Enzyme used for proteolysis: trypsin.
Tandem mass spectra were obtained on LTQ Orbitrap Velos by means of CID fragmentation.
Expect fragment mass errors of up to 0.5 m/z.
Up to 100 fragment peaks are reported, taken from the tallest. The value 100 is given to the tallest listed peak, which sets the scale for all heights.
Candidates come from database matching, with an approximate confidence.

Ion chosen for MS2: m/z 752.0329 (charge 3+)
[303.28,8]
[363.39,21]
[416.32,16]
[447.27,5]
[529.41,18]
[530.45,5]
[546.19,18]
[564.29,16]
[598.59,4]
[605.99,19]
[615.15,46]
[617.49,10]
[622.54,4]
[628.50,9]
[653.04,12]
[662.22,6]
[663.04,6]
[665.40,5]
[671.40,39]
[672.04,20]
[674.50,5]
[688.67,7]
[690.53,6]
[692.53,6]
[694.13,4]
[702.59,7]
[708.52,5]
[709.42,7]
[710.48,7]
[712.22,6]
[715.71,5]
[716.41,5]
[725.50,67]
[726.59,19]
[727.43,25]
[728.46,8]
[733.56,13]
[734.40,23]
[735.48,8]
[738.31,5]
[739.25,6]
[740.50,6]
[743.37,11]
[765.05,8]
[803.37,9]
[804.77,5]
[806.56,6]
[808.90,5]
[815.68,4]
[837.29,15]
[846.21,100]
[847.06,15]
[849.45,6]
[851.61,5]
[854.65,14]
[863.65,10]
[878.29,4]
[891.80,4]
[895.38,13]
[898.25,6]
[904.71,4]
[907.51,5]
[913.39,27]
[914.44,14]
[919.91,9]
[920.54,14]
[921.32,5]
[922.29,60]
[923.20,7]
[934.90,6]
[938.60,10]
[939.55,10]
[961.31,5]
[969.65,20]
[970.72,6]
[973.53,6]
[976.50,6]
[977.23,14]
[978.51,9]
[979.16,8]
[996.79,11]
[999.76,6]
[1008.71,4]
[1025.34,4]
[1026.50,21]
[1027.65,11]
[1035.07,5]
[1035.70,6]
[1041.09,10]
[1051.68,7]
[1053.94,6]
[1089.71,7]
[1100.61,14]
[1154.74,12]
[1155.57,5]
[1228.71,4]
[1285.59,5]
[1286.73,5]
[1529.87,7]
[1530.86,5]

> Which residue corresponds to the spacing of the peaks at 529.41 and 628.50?
The spacing comes out at 99.09. That corresponds to valine (V), residue mass 99.07.

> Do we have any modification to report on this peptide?
Modifications to report: none.

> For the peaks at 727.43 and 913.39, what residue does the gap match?
For a gap of 185.96, the match is tryptophan (W), with residue mass 186.08.

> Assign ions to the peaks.
ion	m/z
y2 +QR	303.28
y3 +L	416.32
y4 +L	529.41
y5 +V	628.50
y6 +P	725.50
y6^2	363.39
y7 +E	854.65
y8 +D	969.65
y9 +M	1100.61
y10 +Q	1228.71
y10^2	615.15
y11^2 +L	671.40
y13^2 +YW	846.21
y16^2 +DSV	996.79
b5	564.29
b6 +Y	727.43
b7 +W	913.39
b8 +L	1026.50
b10 +QM	1285.59
b14^2	863.65
b15^2 +L	919.91
b16^2 +L	976.50
y6-NH3	708.52
y10-H2O^2	605.99
b4-H2O	447.27
b5-H2O	546.19
b6-H2O	709.42
b7-H2O or y14^2	895.38
y4 isotope	530.45
y6 isotope	726.59
b6 isotope	728.46
b7 isotope	914.44
y8 isotope	970.72
b8 isotope	1027.65

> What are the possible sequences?
DFDSVYWLQMDEPVLLQR
Posterior probability: 99%